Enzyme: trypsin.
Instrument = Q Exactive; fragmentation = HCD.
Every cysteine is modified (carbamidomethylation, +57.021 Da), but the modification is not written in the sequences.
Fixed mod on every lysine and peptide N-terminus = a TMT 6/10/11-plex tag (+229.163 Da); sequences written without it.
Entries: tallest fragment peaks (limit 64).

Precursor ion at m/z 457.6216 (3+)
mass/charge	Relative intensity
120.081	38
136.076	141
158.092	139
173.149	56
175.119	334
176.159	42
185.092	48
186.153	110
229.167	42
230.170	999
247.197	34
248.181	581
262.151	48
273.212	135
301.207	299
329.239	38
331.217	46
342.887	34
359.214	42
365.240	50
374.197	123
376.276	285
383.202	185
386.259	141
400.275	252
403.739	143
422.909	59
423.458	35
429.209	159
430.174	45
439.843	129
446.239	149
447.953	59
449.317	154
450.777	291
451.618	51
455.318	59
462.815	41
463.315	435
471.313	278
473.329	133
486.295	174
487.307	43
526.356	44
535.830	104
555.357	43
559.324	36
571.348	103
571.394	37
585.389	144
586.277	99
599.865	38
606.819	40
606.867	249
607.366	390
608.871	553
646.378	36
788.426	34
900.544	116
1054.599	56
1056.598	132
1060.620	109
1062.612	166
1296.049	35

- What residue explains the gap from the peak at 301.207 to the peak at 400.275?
  Observed difference: 99.068. Matching residue: valine (V). Residue mass: 99.068.

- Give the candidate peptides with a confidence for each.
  {"AVAPKPSSR": "99%"}

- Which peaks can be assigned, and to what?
  y1-17 at 158.09; y1 at 175.12; intact tag at 230.17; y2 at 262.15; a1 at 273.21; b1 at 301.21; b2 at 400.28; y4-17 at 429.21; y4 at 446.24; y6^2 at 450.78; precursor-18^3 at 451.62; b5^2 at 463.32; b3 at 471.31; y7^2 at 486.30; int(APK) at 526.36; y8^2 at 535.83; b7^2 at 555.36; y6 at 900.54